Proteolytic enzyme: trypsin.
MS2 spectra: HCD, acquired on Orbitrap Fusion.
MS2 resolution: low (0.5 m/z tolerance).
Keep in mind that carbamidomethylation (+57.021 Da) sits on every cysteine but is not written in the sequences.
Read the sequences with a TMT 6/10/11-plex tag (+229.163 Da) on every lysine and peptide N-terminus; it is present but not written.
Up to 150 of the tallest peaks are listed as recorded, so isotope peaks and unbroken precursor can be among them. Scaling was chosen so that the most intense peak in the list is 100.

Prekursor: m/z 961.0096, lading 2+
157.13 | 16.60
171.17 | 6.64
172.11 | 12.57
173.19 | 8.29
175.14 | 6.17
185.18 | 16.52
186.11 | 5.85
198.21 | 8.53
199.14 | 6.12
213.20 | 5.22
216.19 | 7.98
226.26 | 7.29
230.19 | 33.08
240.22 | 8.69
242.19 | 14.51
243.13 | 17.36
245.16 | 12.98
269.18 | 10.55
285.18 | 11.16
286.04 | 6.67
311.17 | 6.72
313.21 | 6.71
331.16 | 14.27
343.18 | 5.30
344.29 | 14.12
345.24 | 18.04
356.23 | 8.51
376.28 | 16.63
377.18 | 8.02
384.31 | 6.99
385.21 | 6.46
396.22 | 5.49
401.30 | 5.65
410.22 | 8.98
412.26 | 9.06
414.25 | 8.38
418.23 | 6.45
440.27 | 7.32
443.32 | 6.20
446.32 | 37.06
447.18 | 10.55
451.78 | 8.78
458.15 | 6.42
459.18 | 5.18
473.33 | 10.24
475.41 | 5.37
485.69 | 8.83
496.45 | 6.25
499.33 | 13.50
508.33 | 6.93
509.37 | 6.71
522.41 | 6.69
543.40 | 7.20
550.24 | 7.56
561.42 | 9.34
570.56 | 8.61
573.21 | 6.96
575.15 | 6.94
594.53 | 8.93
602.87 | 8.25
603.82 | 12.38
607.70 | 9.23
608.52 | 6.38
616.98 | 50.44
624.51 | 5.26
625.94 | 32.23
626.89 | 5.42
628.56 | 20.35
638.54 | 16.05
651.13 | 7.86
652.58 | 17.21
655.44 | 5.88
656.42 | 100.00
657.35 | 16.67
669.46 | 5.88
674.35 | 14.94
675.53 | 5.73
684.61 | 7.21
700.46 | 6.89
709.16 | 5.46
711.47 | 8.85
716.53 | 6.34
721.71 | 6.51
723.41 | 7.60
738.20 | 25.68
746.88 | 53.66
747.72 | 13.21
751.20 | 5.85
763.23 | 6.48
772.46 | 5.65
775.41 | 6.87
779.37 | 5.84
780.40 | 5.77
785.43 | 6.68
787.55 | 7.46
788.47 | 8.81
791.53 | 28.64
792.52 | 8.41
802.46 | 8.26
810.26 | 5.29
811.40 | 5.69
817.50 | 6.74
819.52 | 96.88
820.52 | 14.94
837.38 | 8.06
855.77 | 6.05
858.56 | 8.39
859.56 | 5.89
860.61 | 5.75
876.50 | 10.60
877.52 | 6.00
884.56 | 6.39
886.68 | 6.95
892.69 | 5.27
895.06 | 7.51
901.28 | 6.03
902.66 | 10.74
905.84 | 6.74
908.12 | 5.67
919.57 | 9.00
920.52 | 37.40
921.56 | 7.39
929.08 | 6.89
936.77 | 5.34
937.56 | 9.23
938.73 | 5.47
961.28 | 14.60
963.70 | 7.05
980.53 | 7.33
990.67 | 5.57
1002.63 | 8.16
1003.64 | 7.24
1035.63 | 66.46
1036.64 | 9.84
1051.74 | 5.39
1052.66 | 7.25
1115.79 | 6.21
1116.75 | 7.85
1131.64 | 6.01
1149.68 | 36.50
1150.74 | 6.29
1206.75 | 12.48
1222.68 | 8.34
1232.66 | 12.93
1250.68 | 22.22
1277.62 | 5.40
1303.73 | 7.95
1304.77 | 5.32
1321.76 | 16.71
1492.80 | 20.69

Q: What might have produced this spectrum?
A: DTPLYTDNTANGIALL
Certainty: 0.99

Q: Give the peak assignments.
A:
m/z 245.16: y2
m/z 772.46: y8
m/z 345.24: b1
m/z 446.32: b2
m/z 543.40: b3
m/z 656.42: b4
m/z 819.52: b5
m/z 920.52: b6
m/z 1035.63: b7
m/z 1149.68: b8
m/z 1250.68: b9
m/z 1321.76: b10
m/z 1492.80: b12
m/z 1131.64: b8-18
m/z 1232.66: b9-18
m/z 1303.73: b10-18
m/z 418.23: a2
m/z 791.53: a5
m/z 1222.68: a9
m/z 447.18: b2+i
m/z 657.35: b4+i
m/z 820.52: b5+i
m/z 921.56: b6+i
m/z 1036.64: b7+i
m/z 1150.74: b8+i